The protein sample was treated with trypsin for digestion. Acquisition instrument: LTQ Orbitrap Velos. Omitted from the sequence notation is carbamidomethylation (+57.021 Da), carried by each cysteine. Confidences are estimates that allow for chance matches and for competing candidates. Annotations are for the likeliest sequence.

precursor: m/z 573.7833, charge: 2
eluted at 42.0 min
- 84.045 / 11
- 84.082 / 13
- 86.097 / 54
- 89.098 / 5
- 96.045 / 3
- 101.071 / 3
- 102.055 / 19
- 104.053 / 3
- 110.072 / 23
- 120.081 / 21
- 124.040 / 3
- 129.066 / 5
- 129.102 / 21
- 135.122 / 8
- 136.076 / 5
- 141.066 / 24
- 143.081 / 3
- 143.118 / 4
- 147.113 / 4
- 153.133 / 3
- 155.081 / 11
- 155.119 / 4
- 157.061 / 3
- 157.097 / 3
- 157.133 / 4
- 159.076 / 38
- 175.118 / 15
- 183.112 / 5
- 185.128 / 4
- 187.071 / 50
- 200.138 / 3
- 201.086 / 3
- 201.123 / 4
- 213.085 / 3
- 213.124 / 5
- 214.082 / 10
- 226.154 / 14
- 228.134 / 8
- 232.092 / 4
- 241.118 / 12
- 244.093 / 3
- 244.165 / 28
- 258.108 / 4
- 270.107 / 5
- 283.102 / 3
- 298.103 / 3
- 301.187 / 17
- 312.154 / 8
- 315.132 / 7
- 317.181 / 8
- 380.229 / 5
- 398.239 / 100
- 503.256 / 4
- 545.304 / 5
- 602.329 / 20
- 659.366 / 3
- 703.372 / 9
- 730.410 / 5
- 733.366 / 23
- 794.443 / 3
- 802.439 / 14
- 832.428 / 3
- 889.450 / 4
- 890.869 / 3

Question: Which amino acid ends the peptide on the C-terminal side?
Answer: K = lysine.

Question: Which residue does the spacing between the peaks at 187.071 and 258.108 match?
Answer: Gap: 71.037 | Match: alanine (A) | Residue mass: 71.037

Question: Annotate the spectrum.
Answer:
147.113,y1
244.165,y2
301.187,y3
398.239,y4
545.304,y5
602.329,y6
733.366,y7
187.071,b2
258.108,b3
315.132,b4
129.102,y1-H2O
226.154,y2-H2O
380.229,y4-H2O
298.103,b4-NH3
159.076,a2
101.071,internal-AG-CO
129.066,internal-AG
155.081,internal-PG
157.097,internal-GV
201.086,internal-Q(+0.98)A
228.134,internal-AGV
84.082,immonium K-NH3
104.053,immonium M
120.081,immonium F

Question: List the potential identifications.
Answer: GQ(+0.98)AGVMGFPGPK
Reliability: 99%